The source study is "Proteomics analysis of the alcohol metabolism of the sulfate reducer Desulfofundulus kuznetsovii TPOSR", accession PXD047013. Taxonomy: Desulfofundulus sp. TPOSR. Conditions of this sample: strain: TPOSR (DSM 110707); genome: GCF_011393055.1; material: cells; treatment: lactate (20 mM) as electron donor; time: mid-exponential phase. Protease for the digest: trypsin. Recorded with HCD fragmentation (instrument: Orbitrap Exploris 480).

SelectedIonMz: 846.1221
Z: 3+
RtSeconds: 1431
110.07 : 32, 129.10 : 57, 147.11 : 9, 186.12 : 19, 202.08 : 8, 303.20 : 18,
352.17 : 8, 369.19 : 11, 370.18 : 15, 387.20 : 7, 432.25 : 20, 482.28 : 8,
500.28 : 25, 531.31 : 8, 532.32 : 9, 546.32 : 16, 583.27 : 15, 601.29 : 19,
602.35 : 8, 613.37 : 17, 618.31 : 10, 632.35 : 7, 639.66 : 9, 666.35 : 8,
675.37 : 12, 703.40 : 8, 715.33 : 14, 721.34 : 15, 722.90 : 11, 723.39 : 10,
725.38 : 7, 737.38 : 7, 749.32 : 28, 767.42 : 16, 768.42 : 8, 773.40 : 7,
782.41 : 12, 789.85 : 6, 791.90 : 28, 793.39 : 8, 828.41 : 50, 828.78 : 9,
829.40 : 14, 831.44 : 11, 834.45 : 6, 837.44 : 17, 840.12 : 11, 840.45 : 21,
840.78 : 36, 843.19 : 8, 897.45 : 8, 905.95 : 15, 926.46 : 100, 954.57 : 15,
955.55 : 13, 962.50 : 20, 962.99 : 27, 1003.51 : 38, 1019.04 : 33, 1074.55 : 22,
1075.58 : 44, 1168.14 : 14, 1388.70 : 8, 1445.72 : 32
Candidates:
1) SNGKLIIEVHGGGSLAGDQTAVEGVK - very high, 99%
Mass error: +6.0 ppm
Backbone bonds with an ion: 19 of 25
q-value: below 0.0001
Neutral mass: 2535.344 Da
Order not fixed by the main ion series: S1-N2, G3-K4, E8-V9, G13-S14, G17-D18, G24-V25
Matched peaks: {"immonium H": 110.07, "y_1-H2O": 129.10, "y_1": 147.11, "internal GK": 186.12, "b_2": 202.08, "y_3": 303.20, "b_4-H2O": 369.19, "b_4-NH3": 370.18, "b_4": 387.20, "y_4": 432.25, "b_5-H2O": 482.28, "b_5": 500.28, "y_5": 531.31, "b_10++": 546.32, "y_6": 602.35, "b_6": 613.37, "y_14++": 666.35, "b_14++": 675.37, "y_7": 703.40, "b_15-H2O++": 722.90, "b_15-NH3++": 723.39, "b_16++": 767.42, "y_17++": 791.90, "y_8": 831.44, "prec-H2O+++": 840.12, "prec-NH3+++": 840.45, "prec-NH3+++ isotope": 840.78, "y_19-NH3++": 897.45, "y_19++": 905.95, "b_9": 954.57, "y_20++": 962.50, "y_20++ isotope": 962.99, "y_10": 1003.51, "y_21++": 1019.04, "y_11": 1074.55, "y_22++": 1075.58, "y_24++": 1168.14, "y_15": 1388.70, "y_16": 1445.72}